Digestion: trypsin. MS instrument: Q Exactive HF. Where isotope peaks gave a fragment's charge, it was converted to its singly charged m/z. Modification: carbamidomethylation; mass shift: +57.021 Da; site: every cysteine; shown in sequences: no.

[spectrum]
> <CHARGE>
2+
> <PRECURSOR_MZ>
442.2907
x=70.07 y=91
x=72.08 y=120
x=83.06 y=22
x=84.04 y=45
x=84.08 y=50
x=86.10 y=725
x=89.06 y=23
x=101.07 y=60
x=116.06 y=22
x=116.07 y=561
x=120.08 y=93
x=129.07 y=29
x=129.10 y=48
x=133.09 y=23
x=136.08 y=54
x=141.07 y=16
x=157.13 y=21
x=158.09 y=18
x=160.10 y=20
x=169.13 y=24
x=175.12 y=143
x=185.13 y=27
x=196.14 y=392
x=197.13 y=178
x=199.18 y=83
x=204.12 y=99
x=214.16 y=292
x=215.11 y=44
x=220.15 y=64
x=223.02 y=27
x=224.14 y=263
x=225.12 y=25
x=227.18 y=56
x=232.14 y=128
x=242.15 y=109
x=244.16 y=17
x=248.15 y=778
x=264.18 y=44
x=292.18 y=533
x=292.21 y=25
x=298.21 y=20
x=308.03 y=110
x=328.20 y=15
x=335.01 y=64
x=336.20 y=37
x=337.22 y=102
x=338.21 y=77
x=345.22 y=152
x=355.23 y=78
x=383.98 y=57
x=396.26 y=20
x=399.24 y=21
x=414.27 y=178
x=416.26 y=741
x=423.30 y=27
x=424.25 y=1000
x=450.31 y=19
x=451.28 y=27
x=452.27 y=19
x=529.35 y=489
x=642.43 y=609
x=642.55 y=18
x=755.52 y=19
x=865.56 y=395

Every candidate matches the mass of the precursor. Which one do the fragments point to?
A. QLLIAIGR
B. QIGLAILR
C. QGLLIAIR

A, which is QLLIAIGR. Matches (b and y ions) = 9 for A, 4 for B and 2 for C.

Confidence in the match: very high, 99%
Peak labels:
416.26: y4
86.10: immonium L/I
642.43: y6
529.35: y5
214.16: a2
224.14: b2-H2O
345.22: y3
175.12: y1
232.14: y2
242.15: b2
337.22: b3-H2O
199.18: internal-LL-CO
355.23: b3
338.21: b3-NH3
101.07: a1
227.18: internal-LL
84.04: immonium Q-NH3
215.11: y2-NH3
185.13: internal-IA
225.12: b2-NH3
399.24: y4-NH3
157.13: internal-IA-CO
298.21: internal-LIA
755.52: y7
158.09: y1-NH3
328.20: y3-NH3